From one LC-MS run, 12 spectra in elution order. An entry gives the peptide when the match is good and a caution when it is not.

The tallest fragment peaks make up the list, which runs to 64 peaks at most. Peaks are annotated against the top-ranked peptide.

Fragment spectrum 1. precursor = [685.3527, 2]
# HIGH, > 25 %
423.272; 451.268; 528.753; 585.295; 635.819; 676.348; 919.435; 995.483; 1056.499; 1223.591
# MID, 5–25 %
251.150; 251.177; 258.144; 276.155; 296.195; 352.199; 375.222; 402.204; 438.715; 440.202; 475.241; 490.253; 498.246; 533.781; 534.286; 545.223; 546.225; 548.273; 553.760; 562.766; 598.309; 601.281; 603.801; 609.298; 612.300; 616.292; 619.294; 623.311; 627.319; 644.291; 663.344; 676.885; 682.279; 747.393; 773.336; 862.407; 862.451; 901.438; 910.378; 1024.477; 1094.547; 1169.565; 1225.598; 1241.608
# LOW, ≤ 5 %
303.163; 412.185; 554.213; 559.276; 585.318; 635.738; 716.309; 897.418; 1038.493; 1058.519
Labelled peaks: -
Leading candidate: unassigned

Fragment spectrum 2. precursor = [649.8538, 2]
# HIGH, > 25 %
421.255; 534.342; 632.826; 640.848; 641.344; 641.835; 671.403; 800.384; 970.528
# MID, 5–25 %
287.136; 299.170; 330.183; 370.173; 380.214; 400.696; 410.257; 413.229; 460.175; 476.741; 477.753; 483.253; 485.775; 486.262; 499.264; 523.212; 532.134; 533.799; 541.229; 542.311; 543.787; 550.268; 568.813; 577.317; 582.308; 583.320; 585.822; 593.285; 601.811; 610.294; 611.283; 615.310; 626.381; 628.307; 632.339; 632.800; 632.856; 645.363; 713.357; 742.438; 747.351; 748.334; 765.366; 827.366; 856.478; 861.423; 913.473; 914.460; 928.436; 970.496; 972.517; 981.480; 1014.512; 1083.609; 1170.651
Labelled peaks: -
Leading candidate: no reliable match

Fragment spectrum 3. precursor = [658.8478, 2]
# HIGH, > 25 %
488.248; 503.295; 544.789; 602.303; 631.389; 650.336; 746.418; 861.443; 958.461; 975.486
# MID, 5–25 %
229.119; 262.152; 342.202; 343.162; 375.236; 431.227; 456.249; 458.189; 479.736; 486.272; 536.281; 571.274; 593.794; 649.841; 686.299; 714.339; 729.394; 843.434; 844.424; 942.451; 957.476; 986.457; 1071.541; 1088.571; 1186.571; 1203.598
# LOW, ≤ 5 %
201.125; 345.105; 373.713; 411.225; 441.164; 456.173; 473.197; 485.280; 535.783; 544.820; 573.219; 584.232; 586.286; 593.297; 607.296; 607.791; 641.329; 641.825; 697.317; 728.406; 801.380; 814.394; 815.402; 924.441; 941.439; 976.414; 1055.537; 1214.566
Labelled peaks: -
Leading candidate: no peptide assigned

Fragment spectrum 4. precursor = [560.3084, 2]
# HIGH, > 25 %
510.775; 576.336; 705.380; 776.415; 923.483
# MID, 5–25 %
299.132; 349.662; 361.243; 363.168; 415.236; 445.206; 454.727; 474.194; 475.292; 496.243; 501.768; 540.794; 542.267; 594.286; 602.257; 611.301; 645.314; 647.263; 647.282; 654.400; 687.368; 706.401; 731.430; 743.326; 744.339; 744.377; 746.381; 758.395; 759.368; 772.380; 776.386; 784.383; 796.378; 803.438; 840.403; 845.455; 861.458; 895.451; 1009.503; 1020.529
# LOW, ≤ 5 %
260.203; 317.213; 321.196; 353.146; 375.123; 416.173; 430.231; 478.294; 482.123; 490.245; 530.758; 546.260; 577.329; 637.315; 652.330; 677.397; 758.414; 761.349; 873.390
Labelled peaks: -
Leading candidate: not identified

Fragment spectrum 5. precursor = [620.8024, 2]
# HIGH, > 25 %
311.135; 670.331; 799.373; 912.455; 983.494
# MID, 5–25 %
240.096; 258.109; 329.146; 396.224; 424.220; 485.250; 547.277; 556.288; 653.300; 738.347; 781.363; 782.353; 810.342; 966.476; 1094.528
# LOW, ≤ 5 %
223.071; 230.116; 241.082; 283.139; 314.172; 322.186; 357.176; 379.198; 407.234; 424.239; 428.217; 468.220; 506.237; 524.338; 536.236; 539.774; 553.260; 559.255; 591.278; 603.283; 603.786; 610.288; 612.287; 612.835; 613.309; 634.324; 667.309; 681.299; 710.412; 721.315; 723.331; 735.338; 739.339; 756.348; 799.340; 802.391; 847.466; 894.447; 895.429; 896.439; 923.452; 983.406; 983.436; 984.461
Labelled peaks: 322.186 y2, 485.250 y3, 556.288 y4, 670.331 y5, 799.373 y6, 912.455 y7, 983.494 y8, 258.109 b2, 329.146 b3, 756.348 b7, 468.220 y3-NH3, 653.300 y5-NH3, 781.363 y6-H2O, 782.353 y6-NH3, 894.447 y7-H2O, 895.429 y7-NH3, 966.476 y8-NH3, 1094.528 y9-NH3, 547.277 y9-H2O²⁺, 240.096 b2-H2O, 241.082 b2-NH3, 311.135 b3-H2O, 424.220 b4-H2O, 553.260 b5-H2O, 667.309 b6-H2O, 738.347 b7-H2O, 230.116 a2, 612.287 precursor-NH3²⁺, 314.172 internal ALE, 357.176 internal LEN, 428.217 internal ALEN
Leading candidate: EQALENAYFR, moderate, 75%

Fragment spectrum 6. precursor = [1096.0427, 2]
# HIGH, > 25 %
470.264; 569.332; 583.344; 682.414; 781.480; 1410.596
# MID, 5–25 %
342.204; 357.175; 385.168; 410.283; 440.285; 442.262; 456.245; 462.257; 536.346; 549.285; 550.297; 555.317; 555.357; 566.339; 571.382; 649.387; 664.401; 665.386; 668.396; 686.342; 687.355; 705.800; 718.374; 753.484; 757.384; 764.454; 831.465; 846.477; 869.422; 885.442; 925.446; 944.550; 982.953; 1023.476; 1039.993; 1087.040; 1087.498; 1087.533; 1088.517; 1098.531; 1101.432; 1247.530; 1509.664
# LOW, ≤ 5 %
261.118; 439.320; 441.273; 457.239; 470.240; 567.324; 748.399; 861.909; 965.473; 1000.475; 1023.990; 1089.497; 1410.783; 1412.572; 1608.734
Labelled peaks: -
Leading candidate: no confident match

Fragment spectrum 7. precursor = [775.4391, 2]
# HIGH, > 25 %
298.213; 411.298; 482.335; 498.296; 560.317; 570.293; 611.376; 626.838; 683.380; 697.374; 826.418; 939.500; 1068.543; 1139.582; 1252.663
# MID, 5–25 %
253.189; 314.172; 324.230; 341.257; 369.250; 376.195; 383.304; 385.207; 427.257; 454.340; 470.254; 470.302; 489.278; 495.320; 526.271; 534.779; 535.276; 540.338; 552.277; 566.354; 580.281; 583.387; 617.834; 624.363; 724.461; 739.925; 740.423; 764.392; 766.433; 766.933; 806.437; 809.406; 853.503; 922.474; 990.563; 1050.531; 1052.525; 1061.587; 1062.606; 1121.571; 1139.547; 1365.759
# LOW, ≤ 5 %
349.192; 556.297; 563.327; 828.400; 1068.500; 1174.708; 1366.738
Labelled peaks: 580.281 y4, 826.418 y6, 939.500 y7, 470.254 y7²⁺, 1068.543 y8, 534.779 y8²⁺, 1252.663 y10, 626.838 y10²⁺, 1365.759 y11, 683.380 y11²⁺, 298.213 b3, 369.250 b4, 482.335 b5, 611.376 b6, 724.461 b7, 809.406 y6-NH3, 922.474 y7-NH3, 1050.531 y8-H2O, 526.271 y8-NH3²⁺, 617.834 y10-H2O²⁺, 853.503 b8-H2O, 341.257 a4, 454.340 a5, 766.433 precursor-H2O²⁺, 766.933 precursor-NH3²⁺, 314.172 internal ALE, 427.257 internal IALE, 535.276 y8²⁺ M+1
Leading candidate: IAIALEIFVQYNR, very strong, 99%
From protein: AAA+ ATPase domain-containing protein (XAT740_LOCUS13847, A0A814HN76)
Residues: 1216-1228

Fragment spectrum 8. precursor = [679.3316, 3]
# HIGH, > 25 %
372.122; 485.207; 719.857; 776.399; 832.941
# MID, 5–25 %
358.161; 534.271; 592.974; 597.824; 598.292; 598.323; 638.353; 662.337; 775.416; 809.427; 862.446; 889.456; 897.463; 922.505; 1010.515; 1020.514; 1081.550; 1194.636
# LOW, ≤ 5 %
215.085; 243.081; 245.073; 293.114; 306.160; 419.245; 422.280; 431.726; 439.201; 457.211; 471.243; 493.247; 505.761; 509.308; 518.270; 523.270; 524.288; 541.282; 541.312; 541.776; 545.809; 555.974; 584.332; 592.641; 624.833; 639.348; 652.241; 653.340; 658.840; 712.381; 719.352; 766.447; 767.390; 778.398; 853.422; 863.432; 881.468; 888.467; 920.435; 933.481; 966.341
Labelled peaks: 422.280 y3, 509.308 y4, 638.353 y5, 766.447 y6, 881.468 y7, 1010.515 y8, 505.761 y8²⁺, 1081.550 y9, 541.282 y9²⁺, 1194.636 y10, 597.824 y10²⁺, 662.337 y11²⁺, 719.857 y12²⁺, 776.399 y13²⁺, 832.941 y14²⁺, 897.463 y15²⁺, 243.081 b2, 372.122 b3, 485.207 b4, 598.292 b5, 653.340 y11-H2O²⁺, 767.390 y13-H2O²⁺, 215.085 a2, 457.211 a4, 358.161 internal IDE, 471.243 internal ELID, 598.323 y10²⁺ M+1
Leading candidate: C(pyrocam)VELIDEIAEDKESFKK, moderate, 75%

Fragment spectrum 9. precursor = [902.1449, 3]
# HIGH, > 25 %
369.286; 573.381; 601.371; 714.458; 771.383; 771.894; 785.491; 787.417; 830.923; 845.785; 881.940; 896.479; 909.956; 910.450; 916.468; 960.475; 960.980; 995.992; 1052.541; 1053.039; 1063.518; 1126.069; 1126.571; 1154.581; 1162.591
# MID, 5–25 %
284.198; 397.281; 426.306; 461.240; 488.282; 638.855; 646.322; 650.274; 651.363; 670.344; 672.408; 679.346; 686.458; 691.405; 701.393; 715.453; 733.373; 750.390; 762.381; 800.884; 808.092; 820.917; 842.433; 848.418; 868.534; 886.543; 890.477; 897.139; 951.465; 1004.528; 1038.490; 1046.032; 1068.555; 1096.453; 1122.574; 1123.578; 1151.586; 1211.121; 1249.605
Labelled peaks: 701.393 y6, 638.855 y11²⁺, 830.923 y15²⁺, 909.956 y17²⁺, 960.475 y18²⁺, 995.992 y19²⁺, 1052.541 y20²⁺, 1126.069 y21²⁺, 1154.581 y22²⁺, 1211.121 y23²⁺, 284.198 b3, 397.281 b4, 601.371 b6, 714.458 b7, 785.491 b8, 886.543 b9, 951.465 y18-H2O²⁺, 868.534 b9-H2O, 369.286 a4, 686.458 a7, 896.479 precursor-NH3³⁺, 910.450 y17²⁺ M+1, 960.980 y18²⁺ M+1, 1053.039 y20²⁺ M+1, 1126.571 y21²⁺ M+1
Leading candidate: LGILGFLATGTGPN(deam)DIKGNYGILDQR, moderate, 70%; alternatively LGILGFLATGTGPNDIKGN(deam)YGILDQR, very weak, 10%
These differ only in where the modification sits.

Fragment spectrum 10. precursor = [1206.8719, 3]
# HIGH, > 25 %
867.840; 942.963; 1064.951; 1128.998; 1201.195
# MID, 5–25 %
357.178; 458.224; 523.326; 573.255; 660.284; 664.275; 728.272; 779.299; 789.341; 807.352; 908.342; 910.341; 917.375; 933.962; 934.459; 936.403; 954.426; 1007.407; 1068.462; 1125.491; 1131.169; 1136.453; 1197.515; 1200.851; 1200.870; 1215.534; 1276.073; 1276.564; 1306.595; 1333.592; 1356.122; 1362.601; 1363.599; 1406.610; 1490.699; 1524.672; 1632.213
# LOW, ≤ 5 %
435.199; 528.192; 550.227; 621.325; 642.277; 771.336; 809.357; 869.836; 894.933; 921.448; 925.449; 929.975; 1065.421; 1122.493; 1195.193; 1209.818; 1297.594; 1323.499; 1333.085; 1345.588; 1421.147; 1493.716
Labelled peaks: 435.199 y3, 550.227 y4, 1128.998 y20²⁺, 1276.073 y22²⁺, 1333.085 y23²⁺, 1406.610 y24²⁺, 357.178 b3, 458.224 b4, 573.255 b5, 660.284 b6, 807.352 b7, 954.426 b8, 1068.462 b9, 1215.534 b10, 1362.601 b11, 642.277 b6-H2O, 789.341 b7-H2O, 936.403 b8-H2O, 1197.515 b10-H2O, 1345.588 b11-NH3, 1200.851 precursor-H2O³⁺, 1201.195 precursor-NH3³⁺, 621.325 internal PPTVPE, 1276.564 y22²⁺ M+1, 1333.592 y23²⁺ M+1, 1363.599 b11 M+1
Leading candidate: EVQTDSFFNFFSPPTVPED(me)PEAELEDSDEMR, very weak, 10%; alternatively EVQTDSFFNFFSPPTVPEDPEAELED(me)SDEMR, very weak, 10%; alternatively EVQTDSFFNFFSPPTVPEDPEAELE(me)DSDEMR, very weak, 5%; alternatively EVQTDSFFNFFSPPTVPE(me)DPEAELEDSDEMR, very weak, 5%
These differ only in where the modification sits.

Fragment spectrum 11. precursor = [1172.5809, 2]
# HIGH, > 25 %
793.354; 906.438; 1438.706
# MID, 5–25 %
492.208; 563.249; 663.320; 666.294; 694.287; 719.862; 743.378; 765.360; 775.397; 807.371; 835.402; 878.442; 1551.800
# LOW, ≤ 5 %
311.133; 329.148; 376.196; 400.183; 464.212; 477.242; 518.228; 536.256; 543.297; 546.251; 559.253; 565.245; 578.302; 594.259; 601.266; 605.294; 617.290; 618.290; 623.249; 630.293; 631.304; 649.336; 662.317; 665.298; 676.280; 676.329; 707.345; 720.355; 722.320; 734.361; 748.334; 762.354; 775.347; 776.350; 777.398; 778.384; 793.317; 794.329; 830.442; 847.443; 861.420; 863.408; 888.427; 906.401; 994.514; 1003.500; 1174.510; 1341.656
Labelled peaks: -
Leading candidate: none found

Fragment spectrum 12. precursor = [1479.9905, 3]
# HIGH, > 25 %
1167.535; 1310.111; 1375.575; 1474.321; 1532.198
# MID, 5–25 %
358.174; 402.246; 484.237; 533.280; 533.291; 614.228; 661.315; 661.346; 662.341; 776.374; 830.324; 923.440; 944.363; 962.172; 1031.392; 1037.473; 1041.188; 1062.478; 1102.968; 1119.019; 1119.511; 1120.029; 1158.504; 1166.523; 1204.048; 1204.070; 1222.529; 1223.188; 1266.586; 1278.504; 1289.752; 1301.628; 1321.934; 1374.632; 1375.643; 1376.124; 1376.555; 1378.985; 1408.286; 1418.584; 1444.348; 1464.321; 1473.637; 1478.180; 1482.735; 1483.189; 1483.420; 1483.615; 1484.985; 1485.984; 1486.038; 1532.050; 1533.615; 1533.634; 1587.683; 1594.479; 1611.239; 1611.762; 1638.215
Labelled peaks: -
Leading candidate: unidentified

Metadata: Sample origin: Adineta vaga. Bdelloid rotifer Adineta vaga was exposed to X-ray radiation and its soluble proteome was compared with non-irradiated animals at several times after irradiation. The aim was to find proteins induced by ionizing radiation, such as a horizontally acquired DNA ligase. The proteins were cleaved with trypsin. Acquisition was done on timsTOF Pro.